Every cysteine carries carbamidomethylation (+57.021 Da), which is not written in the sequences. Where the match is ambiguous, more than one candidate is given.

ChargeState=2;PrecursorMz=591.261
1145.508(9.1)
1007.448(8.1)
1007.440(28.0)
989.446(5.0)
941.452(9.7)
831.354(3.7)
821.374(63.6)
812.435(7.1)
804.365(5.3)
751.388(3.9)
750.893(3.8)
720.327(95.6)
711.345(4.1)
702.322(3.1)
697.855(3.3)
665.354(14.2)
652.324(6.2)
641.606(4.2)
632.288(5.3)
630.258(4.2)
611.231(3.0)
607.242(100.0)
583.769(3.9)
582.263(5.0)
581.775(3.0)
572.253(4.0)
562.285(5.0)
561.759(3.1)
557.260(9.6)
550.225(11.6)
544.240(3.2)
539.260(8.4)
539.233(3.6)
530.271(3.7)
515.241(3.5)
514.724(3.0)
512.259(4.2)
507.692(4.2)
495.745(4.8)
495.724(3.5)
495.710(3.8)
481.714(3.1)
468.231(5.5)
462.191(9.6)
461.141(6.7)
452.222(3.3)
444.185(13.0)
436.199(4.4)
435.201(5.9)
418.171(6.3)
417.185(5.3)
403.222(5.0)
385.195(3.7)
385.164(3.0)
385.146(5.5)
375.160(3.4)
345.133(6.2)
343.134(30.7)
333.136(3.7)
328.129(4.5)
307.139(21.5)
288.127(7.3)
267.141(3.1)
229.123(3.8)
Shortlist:
  SSWTLGDQCK (almost certain, 99%)
Modified residues: only the fixed ones | Elemental formula: C49H76N14O18S | Explained intensity: 64% | Neutral mass: 1180.507 Da
Labelled peaks: y2 = 307.139 | b3-H2O = 343.134 | internal-SWT = 375.160 | y3-H2O = 417.185 | y3-NH3 = 418.171 | y3 = 435.201 | b4-H2O = 444.185 | internal-GDQC = 461.141 | b4 = 462.191 | y8-NH3 2+ = 495.724 | y9-NH3 2+ = 539.233 | y4 = 550.225 | b5-H2O = 557.260 | p-H2O 2+ = 582.263 | y5 = 607.242 | b6 = 632.288 | y6-H2O = 702.322 | y6 = 720.327 | y7 = 821.374 | y8-H2O = 989.446 | y8 = 1007.448

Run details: Digestion enzyme: trypsin.